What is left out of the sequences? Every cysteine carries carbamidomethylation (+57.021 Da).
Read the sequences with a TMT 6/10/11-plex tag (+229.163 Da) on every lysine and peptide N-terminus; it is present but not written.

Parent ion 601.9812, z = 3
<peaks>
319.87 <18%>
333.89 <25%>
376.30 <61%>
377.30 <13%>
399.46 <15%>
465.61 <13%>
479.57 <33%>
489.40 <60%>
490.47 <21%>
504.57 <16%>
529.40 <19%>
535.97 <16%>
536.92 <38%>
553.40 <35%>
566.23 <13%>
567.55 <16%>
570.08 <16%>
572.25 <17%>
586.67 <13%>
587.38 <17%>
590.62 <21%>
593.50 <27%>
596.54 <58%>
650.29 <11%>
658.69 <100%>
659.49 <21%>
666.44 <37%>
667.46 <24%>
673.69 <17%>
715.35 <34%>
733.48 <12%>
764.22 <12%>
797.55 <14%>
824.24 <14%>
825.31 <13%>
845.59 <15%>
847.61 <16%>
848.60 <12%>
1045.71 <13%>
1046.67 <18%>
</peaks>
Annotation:
376.30: y1 +K
489.40: y2 +I
733.48: y4 +ED
847.61: y5 +N
504.57: y6++ +C
570.08: y7++ +M
529.40: b2 +WI
666.44: b3 +H
333.89: b3++
797.55: b4 +M
399.46: b4++
479.57: b5++ +C
658.69: b8++ +NED
587.38: y3-NH3
377.30: y1 isotope
490.47: y2 isotope
Candidate sequences:
- WIHMCNEDIK	very strong
Modifications: only the fixed ones
Elemental formula: C74[13C]8H128N18[15N]2O21S2
Monoisotopic mass: 1802.9213 Da
Error: +0.2 ppm
Cleavages seen: 7 of 9

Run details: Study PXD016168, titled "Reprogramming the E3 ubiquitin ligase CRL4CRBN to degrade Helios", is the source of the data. Sample: Homo sapiens. Conditions of this sample: run type: fraction series; strain: Jurkat; material: cells; health: T-cell acute lymphoblastic leukemia cell line; time: 4 hours; tmt channels: vehicle (DMSO) x3, ALV1 1 µM, ALV2 1 µM; fraction: 17. Digested with trypsin. Setup: Orbitrap Fusion Lumos, CID. Fragment tolerance: 0.5 m/z.